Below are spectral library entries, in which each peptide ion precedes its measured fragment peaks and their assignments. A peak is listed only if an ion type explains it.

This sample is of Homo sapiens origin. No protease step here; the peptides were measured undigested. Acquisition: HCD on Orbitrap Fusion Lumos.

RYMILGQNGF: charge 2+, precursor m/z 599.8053
1) 120.081=562 "imm. F"
2) 136.076=311 "imm. Y"
3) 166.086=566 "y1"
4) 223.107=240 "y2"
5) 320.124=124 "y3-NH3"
6) 357.153=81 "internal-GQNG"
7) 451.212=158 "b3"
8) 505.205=169 "y5-NH3"
9) 517.266=171 "b9²⁺"
10) 536.302=248 "a4"
11) 564.296=566 "b4"
12) 649.384=333 "a5"
13) 677.380=999 "b5"
14) 734.401=357 "b6"
15) 834.469=154 "a7"
16) 862.460=625 "b7"
17) 948.511=87 "a8"
18) 976.500=263 "b8"
19) 1033.522=181 "b9"
Estimated confidence: 99%

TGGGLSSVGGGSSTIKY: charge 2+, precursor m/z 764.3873
1) 136.075=116 "imm. Y"
2) 159.076=124 "b2"
3) 255.109=59 "b4-H2O"
4) 273.120=297 "b4"
5) 285.156=78 "internal-GGGL"
6) 310.176=273 "y2"
7) 358.208=394 "a5"
8) 368.192=150 "b5-H2O"
9) 386.204=187 "b5"
10) 455.228=78 "b6-H2O"
11) 532.275=64 "a7"
12) 542.259=135 "b7-H2O"
13) 560.269=89 "b7"
14) 611.344=59 "y5"
15) 641.325=117 "b8-H2O"
16) 755.390=127 "y7"
17) 812.417=149 "y8"
18) 869.436=893 "y9"
19) 968.506=321 "y10"
20) 1037.533=61 "y11-H2O"
21) 1055.536=590 "y11"
22) 1124.552=64 "y12-H2O"
23) 1142.569=999 "y12"
24) 1200.587=70 "b15-H2O"
25) 1255.651=70 "y13"
26) 1312.668=66 "y14"
Estimated confidence: 99%

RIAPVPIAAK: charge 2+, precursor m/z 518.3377
1) 129.102=339 "y1-H2O"
2) 130.086=129 "y1-NH3"
3) 143.082=21 "internal-AA"
4) 147.113=322 "y1"
5) 183.149=67 "internal-PI-CO"
6) 200.139=72 "y2-H2O"
7) 201.123=27 "y2-NH3"
8) 211.144=58 "internal-PI"
9) 218.150=373 "y2"
10) 282.181=148 "internal-IAP"
11) 289.187=358 "y3"
12) 309.192=20 "b6-NH3²⁺"
13) 317.705=553 "b6²⁺"
14) 341.230=38 "b3"
15) 353.218=50 "internal-PIAA"
16) 374.247=184 "b7²⁺"
17) 409.766=114 "b8²⁺"
18) 499.324=223 "y5"
19) 509.358=143 "a5"
20) 509.825=106 "p-NH3²⁺"
21) 520.324=26 "b5-NH3"
22) 537.351=999 "b5"
23) 634.402=21 "b6"
24) 695.445=40 "y7"
25) 719.493=310 "a7"
26) 747.488=470 "b7"
27) 766.483=38 "y8"
28) 790.530=229 "a8"
29) 801.499=21 "b8-NH3"
30) 818.526=616 "b8"
31) 861.568=275 "a9"
32) 879.568=39 "y9"
33) 889.562=475 "b9"
Estimated confidence: 99%

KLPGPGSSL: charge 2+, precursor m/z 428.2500
1) 132.102=380 "y1"
2) 201.123=92 "y2-H2O"
3) 219.134=331 "y2"
4) 224.176=122 "b2-H2O"
5) 242.186=326 "b2"
6) 299.135=87 "internal-GPGS"
7) 309.155=244 "internal-PGPG"
8) 329.145=62 "internal-PGSS"
9) 396.187=243 "internal-PGPGS"
10) 396.260=72 "b4"
11) 419.249=66 "p-H2O²⁺"
12) 460.241=502 "y5"
13) 483.219=126 "internal-PGPGSS"
14) 517.261=159 "y6"
15) 550.336=62 "b6"
16) 596.304=109 "y7-H2O"
17) 614.314=999 "y7"
18) 619.357=163 "b7-H2O"
19) 620.345=67 "b7-NH3"
20) 637.368=97 "b7"
21) 696.403=107 "a8"
22) 706.388=190 "b8-H2O"
23) 724.396=120 "b8"
Estimated confidence: 99%

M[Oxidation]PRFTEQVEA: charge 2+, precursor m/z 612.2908
1) 120.081=17 "imm. F"
2) 200.139=20 "internal-QV-CO"
3) 201.087=521 "y2-H2O"
4) 201.123=35 "internal-VE-CO"
5) 211.108=19 "internal-VE-H2O"
6) 219.098=75 "y2"
7) 228.134=15 "internal-QV"
8) 229.118=111 "internal-VE"
9) 240.098=20 "internal-EQ-H2O"
10) 258.108=22 "internal-EQ"
11) 318.165=35 "y3"
12) 325.160=15 "b5²⁺"
13) 380.676=37 "b6-H2O²⁺"
14) 389.680=78 "b6²⁺"
15) 444.705=64 "b7-H2O²⁺"
16) 453.710=450 "b7²⁺"
17) 494.239=18 "b8-H2O²⁺"
18) 494.735=26 "b8-NH3²⁺"
19) 503.244=76 "b8²⁺"
20) 548.264=27 "b4"
21) 649.315=82 "b5"
22) 714.358=39 "b6-CH4SO"
23) 750.360=19 "a6"
24) 759.379=17 "internal-PRFTEQ"
25) 778.355=388 "b6"
26) 842.415=73 "b7-CH4SO"
27) 878.421=49 "a7"
28) 888.403=23 "b7-H2O"
29) 889.394=23 "b7-NH3"
30) 906.414=999 "b7"
31) 941.484=80 "b8-CH4SO"
32) 977.488=298 "a8"
33) 987.474=16 "b8-H2O"
34) 988.460=28 "b8-NH3"
35) 1005.482=495 "b8"
Estimated confidence: 99%

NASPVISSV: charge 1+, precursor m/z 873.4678
1) 186.087=739 "b2"
2) 187.108=121 "y2-H2O"
3) 205.118=197 "y2"
4) 245.124=87 "a3"
5) 266.150=211 "internal-SPV-H2O"
6) 273.119=417 "b3"
7) 284.160=806 "internal-SPV"
8) 292.149=92 "y3"
9) 310.212=999 "internal-PVI"
10) 352.161=177 "b4-H2O"
11) 355.197=96 "internal-ASPV"
12) 370.172=322 "b4"
13) 387.224=77 "y4-H2O"
14) 397.244=562 "internal-SPVI"
15) 405.234=224 "y4"
16) 441.245=117 "a5"
17) 451.230=127 "b5-H2O"
18) 452.213=193 "b5-NH3"
19) 469.240=613 "b5"
20) 484.277=195 "internal-PVISS"
21) 554.330=92 "a6"
22) 564.316=122 "b6-H2O"
23) 565.292=104 "b6-NH3"
24) 582.325=264 "b6"
25) 583.343=75 "y6-H2O"
26) 601.355=793 "y6"
27) 651.346=81 "b7-H2O"
28) 669.356=82 "b7"
29) 688.387=78 "y7"
Estimated confidence: 99%